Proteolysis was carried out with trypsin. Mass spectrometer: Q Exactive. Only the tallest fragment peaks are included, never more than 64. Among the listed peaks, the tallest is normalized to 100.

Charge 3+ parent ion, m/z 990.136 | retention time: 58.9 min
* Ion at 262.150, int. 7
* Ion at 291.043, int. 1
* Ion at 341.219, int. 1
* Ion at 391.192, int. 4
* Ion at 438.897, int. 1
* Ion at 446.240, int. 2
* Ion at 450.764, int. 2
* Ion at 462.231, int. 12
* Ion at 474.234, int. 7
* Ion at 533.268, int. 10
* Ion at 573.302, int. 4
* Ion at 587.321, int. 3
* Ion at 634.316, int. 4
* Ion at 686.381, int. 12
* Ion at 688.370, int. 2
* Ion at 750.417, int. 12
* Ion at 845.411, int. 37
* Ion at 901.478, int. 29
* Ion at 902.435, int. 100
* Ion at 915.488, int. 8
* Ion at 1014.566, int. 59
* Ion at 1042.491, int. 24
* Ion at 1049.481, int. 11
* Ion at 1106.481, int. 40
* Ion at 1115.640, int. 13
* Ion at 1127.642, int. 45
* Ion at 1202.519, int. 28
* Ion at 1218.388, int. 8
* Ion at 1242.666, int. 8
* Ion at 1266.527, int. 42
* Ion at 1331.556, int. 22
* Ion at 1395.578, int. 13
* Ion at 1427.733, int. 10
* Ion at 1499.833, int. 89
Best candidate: VPGYGVITNIINGQFEC[+57.0215]GM[+15.9949]GPNTAAESR - 99%
Chemical formula: C126H198N36O43S2
Theoretical neutral mass: 2967.3855 Da
Matched intensity: 77%
Backbone bonds with an ion: 17 of 27
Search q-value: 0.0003
Stretches of unproven order: V1-G5, T8-N9, N12-F15, P21-N22, S27-R28
Peak labels:
mz,ion
902.435,y9
1014.566,b10
1127.642,b11
1266.527,y12
1106.481,y11
845.411,y8
901.478,b9
1202.519,y12-CH4SO
1042.491,y11-CH4SO
1331.556,y13-CH4SO
1395.578,y13
462.231,y4
686.381,b7
1049.481,y10
533.268,y5
262.150,y2
474.234,b5
391.192,y3
573.302,b6
634.316,y6
587.321,int(PGYGVI)
446.240,a5
341.219,int(NII)